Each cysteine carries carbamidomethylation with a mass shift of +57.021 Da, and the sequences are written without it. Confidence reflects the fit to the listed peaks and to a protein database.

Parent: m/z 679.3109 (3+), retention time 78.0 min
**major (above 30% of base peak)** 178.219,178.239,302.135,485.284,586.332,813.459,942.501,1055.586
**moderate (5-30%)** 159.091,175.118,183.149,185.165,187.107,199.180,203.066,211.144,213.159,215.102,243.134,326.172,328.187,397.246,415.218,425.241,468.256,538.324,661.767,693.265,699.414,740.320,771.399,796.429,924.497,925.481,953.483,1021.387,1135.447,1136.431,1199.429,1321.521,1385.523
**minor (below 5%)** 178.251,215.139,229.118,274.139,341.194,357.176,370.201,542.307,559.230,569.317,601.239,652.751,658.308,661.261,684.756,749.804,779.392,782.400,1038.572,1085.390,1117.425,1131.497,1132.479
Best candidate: IPLDVIWNDDDHM(ox)DGHK - strong, 90%
Mods: oxidation on M13
Monoisotopic mass: 2034.9105 Da
Order not shown by the fragments: I1-P2, L3-V5, M13-D14, G15-K17
Ion assignments: 341.194 -> y3+, 302.135 -> y5++, 740.320 -> y6+, 1085.390 -> y9+, 1199.429 -> y10+, 1385.523 -> y11+, 693.265 -> y11++, 749.804 -> y12++, 211.144 -> b2+, 538.324 -> b5+, 1135.447 -> y10-CH4SO+, 1321.521 -> y11-CH4SO+, 661.261 -> y11-CH4SO++, 684.756 -> y11-NH3++, 183.149 -> a2+, 159.091 -> imm(W), 661.767 -> y11-CH4SO++ isotope
Likely also present: SDVLENLTPNVR/2 at m/z 678.86, with 175.118 -> y1+, 203.066 -> b2+, 415.218 -> b4+, 485.284 -> y4+, 586.332 -> y5+, 658.308 -> b6+, 699.414 -> y6+, 813.459 -> y7+, 942.501 -> y8+, 1055.586 -> y9+

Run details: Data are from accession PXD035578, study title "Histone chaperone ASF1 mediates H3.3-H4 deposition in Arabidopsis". Taxon: Arabidopsis thaliana. Recorded for this sample: strain: Col-0; method: IP-MS, 140 min gradient, Orbitrap. Proteins were cut into peptides with trypsin. Tandem mass spectra were obtained by HCD.